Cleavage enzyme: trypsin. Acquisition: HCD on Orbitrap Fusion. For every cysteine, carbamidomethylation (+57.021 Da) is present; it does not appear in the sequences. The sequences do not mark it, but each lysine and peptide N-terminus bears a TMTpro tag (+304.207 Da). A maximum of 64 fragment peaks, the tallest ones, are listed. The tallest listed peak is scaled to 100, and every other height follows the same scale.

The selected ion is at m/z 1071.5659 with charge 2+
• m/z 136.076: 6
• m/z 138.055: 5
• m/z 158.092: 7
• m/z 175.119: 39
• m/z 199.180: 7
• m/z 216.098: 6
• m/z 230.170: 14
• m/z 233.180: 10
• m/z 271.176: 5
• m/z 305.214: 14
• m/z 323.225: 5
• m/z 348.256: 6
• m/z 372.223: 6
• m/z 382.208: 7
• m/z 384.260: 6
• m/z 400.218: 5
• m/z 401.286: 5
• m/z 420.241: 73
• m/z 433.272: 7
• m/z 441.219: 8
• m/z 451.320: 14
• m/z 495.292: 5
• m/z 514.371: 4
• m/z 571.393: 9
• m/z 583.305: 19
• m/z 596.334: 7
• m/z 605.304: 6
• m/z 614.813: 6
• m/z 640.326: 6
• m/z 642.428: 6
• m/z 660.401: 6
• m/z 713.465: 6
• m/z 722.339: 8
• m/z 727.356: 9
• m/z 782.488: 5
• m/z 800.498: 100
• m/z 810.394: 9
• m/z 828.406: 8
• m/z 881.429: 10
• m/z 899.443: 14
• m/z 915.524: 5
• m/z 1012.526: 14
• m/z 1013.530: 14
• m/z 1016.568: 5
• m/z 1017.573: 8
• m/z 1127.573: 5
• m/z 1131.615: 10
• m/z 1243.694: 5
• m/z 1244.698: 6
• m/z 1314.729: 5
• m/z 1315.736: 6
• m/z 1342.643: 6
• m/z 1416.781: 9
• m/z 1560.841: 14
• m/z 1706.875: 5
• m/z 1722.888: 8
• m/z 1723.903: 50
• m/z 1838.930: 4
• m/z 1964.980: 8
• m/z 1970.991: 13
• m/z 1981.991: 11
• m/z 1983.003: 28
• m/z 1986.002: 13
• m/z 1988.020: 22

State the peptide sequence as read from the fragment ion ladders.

The precursor ion at m/z 1071.5659 carries charge 2+, so its neutral mass is 2141.117 Da.

Take water plus a proton (19.018) as the start and read the y series from the C-terminus:
y1 175.119: +156.101 = R
y3 401.286: +226.167 = perhaps L/I + L/I
y4 514.371: +113.085 = L/I
y5 571.393: +57.022 = G
y6 642.428: +71.035 = A
y7 713.465: +71.037 = A
y8 800.498: +87.033 = S
y9 915.524: +115.026 = D
y10 1016.568: +101.044 = T
y12 1243.694: +227.126 = a gap that fits A + R, or L/I + N, or Q + V (order open)
y13 1314.729: +71.035 = A
y? 1722.888: +408.159 = a stretch of undetermined residues
The whole peptide (MH+) lies 419.24 above the last y ion, matching D with the terminal +304.21

From the N-terminus, the b series, with one proton (1.007) as its origin:
b1 420.241: +419.234 = D with the terminal +304.21
b2 583.305: +163.064 = Y
b3 640.326: +57.021 = G
b4 727.356: +87.030 = S
b5 828.406: +101.050 = T
b6 899.443: +71.037 = A
b7 1012.526: +113.083 = L/I
b? 1342.643: +330.117 = a stretch of undetermined residues

From b 1012.526, y 1016.568 and the neutral mass: 114.04 = N

Putting the steps together: DYGSTALNTDSAAGL<gap 226.167>R. This is not a full sequence. Read L as L or I.

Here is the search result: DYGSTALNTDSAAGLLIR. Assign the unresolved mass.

- LI: calculated 226.168, observed 226.167
The peptide's calculated mass is 2141.129 Da.

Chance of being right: 90%
Peaks accounted for:
136.076,Imm-Y
158.092,y(1)-NH3
175.119,y(1)
216.098,int(NT)
271.176,y(2)-NH3
305.214,tag ion
384.260,y(3)-NH3
400.218,int(TALN)
401.286,y(3)
420.241,b(1)
514.371,y(4)
571.393,y(5)
583.305,b(2)
640.326,b(3)
642.428,y(6)
713.465,y(7)
727.356,b(4)
782.488,y(8)-H2O
800.498,y(8)
810.394,b(5)-H2O
828.406,b(5)
881.429,b(6)-H2O
899.443,b(6)
915.524,y(9)
1012.526,b(7)
1013.530,b(7) 13C
1016.568,y(10)
1243.694,y(12)
1244.698,y(12) 13C
1314.729,y(13)
1315.736,y(13) 13C
1342.643,b(10)
1722.888,y(17)